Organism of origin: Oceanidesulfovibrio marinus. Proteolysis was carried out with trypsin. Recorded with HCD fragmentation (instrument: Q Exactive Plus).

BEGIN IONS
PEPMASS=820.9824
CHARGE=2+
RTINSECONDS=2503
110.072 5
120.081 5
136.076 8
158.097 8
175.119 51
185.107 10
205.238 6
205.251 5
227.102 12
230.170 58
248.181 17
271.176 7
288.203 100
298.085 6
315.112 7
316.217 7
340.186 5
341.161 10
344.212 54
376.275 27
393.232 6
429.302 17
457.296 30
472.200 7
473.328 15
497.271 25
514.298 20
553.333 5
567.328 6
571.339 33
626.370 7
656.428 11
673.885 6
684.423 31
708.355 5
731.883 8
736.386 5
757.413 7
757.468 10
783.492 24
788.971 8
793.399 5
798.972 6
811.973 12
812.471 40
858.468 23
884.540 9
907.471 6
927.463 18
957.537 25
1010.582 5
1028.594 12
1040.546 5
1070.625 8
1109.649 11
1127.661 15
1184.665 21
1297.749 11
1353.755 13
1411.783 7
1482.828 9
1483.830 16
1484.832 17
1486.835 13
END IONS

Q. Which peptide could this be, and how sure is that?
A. (tmt)-NINIVTGSVPEIR (0.99)

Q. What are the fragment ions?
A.
175.119 → y(1)
227.102 → PE internal
230.170 → tag ion
271.176 → y(2)-NH3
288.203 → y(2)
316.217 → a(1)
340.186 → PEI internal
344.212 → b(1)
429.302 → a(2)
457.296 → b(2)
497.271 → y(4)-NH3
514.298 → y(4)
553.333 → b(3)-H2O
571.339 → b(3)
656.428 → a(4)
684.423 → b(4)
757.413 → y(7)
783.492 → b(5)
811.973 → p-H2O++
812.471 → p-NH3++
858.468 → y(8)
884.540 → b(6)
957.537 → y(9)
1010.582 → b(8)-H2O
1028.594 → b(8)
1070.625 → y(10)
1109.649 → b(9)-H2O
1127.661 → b(9)
1184.665 → y(11)
1297.749 → y(12)
1353.755 → b(11)

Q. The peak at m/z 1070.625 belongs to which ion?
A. At m/z 1070.625: y(10), corresponding to the last 10 residues (IVTGSVPEIR), charge 1+.